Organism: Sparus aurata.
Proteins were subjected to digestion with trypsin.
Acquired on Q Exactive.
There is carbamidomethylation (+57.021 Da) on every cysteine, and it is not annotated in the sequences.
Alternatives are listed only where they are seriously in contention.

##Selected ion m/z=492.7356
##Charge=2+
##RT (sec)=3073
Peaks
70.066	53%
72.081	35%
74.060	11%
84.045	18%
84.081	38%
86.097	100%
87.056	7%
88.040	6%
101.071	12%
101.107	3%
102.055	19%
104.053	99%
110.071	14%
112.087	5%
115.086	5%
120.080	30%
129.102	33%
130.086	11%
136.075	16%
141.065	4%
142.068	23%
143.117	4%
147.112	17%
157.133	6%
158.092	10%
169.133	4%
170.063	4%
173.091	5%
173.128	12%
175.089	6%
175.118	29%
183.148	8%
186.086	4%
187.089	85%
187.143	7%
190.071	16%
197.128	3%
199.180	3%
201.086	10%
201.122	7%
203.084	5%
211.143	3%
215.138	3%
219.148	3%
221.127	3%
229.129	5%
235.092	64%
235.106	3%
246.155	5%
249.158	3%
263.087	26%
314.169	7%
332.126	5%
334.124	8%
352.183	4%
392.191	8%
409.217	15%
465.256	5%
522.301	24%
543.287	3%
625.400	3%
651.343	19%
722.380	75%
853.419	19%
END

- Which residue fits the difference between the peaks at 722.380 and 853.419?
  The spacing comes out at 131.039. That corresponds to methionine (M), residue mass 131.040.

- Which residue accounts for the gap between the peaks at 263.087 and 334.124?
  The peaks are 71.037 apart, matching alanine (A) with residue mass 71.037.

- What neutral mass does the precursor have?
  Neutral mass: 983.457 Da; formula: (m/z − 1.00728) × 2.

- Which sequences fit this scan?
  MMAEIYAR, 99%

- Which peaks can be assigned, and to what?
  84.05 imm(E-H2O)
86.10 imm(L/I)
102.06 imm(E)
104.05 imm(M)
112.09 imm(R-NH3)
136.08 imm(Y)
158.09 y1-NH3
173.09 internal-AE-CO
175.09 internal-MA-CO
175.12 y1
201.09 internal-AE
203.08 internal-MA
229.13 y2-NH3
235.09 a2
235.11 internal-YA
246.16 y2
263.09 b2
314.17 internal-AEI
332.13 internal-MAE
334.12 b3
392.19 y3-NH3
409.22 y3
522.30 y4
651.34 y5
722.38 y6
853.42 y7

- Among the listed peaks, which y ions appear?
  y1, y2, y3, y4, y5, y6 and y7.

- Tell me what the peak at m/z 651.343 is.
  Peak at m/z 651.343, assigned y5: the last 5 residues (EIYAR), charge 1+.

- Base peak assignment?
  At m/z 86.097: imm(L/I), corresponding to the immonium ion of leucine or isoleucine.

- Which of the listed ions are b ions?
  b2 and b3.